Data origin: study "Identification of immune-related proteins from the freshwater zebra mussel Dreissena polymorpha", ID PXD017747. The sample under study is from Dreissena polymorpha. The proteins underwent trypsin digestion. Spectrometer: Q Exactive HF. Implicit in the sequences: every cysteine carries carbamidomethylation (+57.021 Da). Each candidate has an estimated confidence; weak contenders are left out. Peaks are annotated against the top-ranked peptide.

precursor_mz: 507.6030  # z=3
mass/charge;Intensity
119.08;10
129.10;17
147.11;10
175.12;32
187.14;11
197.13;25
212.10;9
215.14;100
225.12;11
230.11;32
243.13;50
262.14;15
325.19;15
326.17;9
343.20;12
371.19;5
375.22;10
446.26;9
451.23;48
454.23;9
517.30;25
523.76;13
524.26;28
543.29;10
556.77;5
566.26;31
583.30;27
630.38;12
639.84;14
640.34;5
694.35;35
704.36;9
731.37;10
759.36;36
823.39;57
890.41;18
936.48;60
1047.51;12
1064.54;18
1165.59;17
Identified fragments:
y(1) 175.12
y(3) 451.23
y(4) 566.26
y(5) 694.35
y(6) 823.39
y(7) 936.48
y(8) 1064.54
y(9) 1165.59
y(9)^2+ 583.30
y(10)^2+ 639.84
y(11)^2+ 704.36
b(2) 243.13
y(8)-NH3 1047.51
y(8)-H2O^2+ 523.76
y(8)-NH3^2+ 524.26
b(2)-H2O 225.12
a(2) 215.14
TQ-H2O internal 212.10
TQ internal 230.11
LTQ-H2O internal 325.19
LTQ internal 343.20
QLE internal 371.19
Putative IDs: {"IELTQLEKDFER": "very high, 99%"}
Modified residues: none
Theoretical neutral mass: 1519.7882 Da
Mass error: -0.7 ppm
Bonds covered: 10 of 11
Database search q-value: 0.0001